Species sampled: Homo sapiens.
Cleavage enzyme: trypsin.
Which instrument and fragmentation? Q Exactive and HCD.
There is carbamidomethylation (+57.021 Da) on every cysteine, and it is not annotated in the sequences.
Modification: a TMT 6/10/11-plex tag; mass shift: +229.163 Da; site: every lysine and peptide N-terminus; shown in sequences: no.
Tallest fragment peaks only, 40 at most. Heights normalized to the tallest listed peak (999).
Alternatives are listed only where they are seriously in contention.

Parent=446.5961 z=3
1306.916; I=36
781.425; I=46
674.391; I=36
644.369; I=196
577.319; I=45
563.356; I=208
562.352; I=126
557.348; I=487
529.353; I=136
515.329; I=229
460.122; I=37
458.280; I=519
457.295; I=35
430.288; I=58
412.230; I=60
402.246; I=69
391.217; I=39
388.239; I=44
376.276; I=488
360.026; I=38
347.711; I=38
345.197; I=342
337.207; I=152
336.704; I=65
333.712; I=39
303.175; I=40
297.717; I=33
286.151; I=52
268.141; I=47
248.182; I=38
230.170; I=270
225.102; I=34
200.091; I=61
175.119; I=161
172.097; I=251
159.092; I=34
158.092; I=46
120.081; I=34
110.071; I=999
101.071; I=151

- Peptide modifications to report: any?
  No.

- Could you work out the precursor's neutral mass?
  By the relation M = (m/z − 1.00728) × 3, M is 1336.766 Da.

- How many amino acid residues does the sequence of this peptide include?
  It contains 9 residues.

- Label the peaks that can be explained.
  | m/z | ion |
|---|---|
| 175.119 | y1 +R |
| 303.175 | y2 +Q |
| 402.246 | y3 +V |
| 515.329 | y4 +L |
| 644.369 | y5 +E |
| 781.425 | y6 +H |
| 391.217 | y6²⁺ |
| 345.197 | b1 +D |
| 458.280 | b2 +L |
| 557.348 | b3 +V |
| 347.711 | b4²⁺ +H |
| 412.230 | b5²⁺ +E |
| 158.092 | y1-NH3 |
| 286.151 | y2-NH3 |
| 430.288 | a2 |
| 529.353 | a3 |
| 101.071 | Imm-Q |
| 110.071 | Imm-H |
| 230.170 | tag ion |

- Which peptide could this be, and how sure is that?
  DLVHELVQR (99%)

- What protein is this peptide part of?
  Tumor necrosis factor alpha-induced protein 8-like protein 3 (TNFAIP8L3, Q5GJ75), residues 231 to 239.

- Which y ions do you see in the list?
  y1, y2, y3, y4, y5 and y6.

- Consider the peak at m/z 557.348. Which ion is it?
  m/z 557.348, ion b3, the first 3 residues (DLV), charge 1+.

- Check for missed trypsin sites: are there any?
  No missed sites.